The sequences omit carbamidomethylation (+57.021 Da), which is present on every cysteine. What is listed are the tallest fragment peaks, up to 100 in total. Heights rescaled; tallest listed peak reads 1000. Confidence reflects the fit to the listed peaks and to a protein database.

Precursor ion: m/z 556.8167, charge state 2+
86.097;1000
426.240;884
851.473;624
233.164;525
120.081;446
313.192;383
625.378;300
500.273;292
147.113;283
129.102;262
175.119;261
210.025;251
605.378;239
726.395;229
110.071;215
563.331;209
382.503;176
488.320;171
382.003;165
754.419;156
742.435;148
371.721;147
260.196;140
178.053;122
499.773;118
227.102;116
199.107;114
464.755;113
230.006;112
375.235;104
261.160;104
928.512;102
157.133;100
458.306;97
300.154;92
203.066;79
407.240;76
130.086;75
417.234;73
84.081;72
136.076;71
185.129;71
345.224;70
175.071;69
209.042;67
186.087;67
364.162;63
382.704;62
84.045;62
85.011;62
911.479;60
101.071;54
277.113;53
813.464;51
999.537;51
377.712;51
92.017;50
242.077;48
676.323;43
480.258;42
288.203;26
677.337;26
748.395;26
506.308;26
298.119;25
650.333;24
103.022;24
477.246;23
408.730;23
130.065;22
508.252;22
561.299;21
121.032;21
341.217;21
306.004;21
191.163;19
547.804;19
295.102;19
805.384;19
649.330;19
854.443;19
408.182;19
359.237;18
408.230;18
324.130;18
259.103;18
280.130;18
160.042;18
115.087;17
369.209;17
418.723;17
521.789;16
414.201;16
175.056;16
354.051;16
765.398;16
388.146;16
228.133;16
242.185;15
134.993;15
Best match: IADAHFIGIR (confident, 99%)
Explained intensity: 33%; Bond coverage: 9 of 9; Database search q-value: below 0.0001; Protein match: D-3-phosphoglycerate dehydrogenase (serA, Q9I6H5); Residues: 51-60; Measured neutral mass: 1111.619 Da
Matched peaks:
86.097: imm L/I
110.071: imm H
120.081: imm F
157.133: a2
175.119: y1
185.129: b2
288.203: y2
300.154: b3
324.130: internal DAH
345.224: y3
371.721: y6^2+
407.240: y7^2+
458.306: y4
464.755: y8^2+
480.258: a5
500.273: y9^2+
508.252: b5
547.804: parent-18^2+
605.378: y5
742.435: y6
813.464: y7
911.479: y8-17
999.537: y9
Likely also present: LFPEHLTVR, charge 2, m/z 556.32; its peaks: b2 261.160, y3 375.235, y4 488.320, y5 625.378, y6 754.419, y7 851.473

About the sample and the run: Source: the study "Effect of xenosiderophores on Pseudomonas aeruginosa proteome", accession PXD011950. The sample comes from Pseudomonas aeruginosa PAO1. Experimental condition: strain: PAO1; material: cell lysate; medium: iron-starvation medium. The sample was digested using trypsin. Note that the instrument was Q Exactive.